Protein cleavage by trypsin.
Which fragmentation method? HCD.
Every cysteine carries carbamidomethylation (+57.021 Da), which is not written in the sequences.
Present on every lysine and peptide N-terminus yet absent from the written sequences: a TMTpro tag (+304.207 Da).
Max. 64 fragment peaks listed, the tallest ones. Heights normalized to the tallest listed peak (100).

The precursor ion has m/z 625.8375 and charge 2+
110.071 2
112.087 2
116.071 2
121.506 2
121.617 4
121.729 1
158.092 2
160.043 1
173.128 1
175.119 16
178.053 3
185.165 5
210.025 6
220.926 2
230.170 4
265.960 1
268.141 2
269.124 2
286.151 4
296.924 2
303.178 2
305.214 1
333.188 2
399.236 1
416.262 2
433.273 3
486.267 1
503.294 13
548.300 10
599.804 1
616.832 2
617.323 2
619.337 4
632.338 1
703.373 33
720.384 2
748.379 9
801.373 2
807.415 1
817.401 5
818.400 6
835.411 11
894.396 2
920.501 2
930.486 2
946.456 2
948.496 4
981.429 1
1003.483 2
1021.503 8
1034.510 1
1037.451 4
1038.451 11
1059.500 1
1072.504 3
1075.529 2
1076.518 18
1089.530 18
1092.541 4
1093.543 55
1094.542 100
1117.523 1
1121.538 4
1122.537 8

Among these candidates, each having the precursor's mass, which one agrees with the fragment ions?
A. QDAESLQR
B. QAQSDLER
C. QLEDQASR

Final answer: A, QDAESLQR.

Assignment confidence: 99%
Assigned peaks: 175.119 = y1; 303.178 = y2; 416.262 = y3; 503.294 = y4; 632.338 = y5; 703.373 = y6; 818.400 = y7; 433.273 = b1; 548.300 = b2; 619.337 = b3; 748.379 = b4; 835.411 = b5; 948.496 = b6; 158.092 = y1-NH3; 286.151 = y2-NH3; 399.236 = y3-NH3; 486.267 = y4-NH3; 801.373 = y7-NH3; 817.401 = b5-H2O; 930.486 = b6-H2O; 720.384 = a4; 807.415 = a5; 920.501 = a6; 616.832 = parent-H2O^2+; 617.323 = parent-NH3^2+; 112.087 = imm R-NH3; 305.214 = tag ion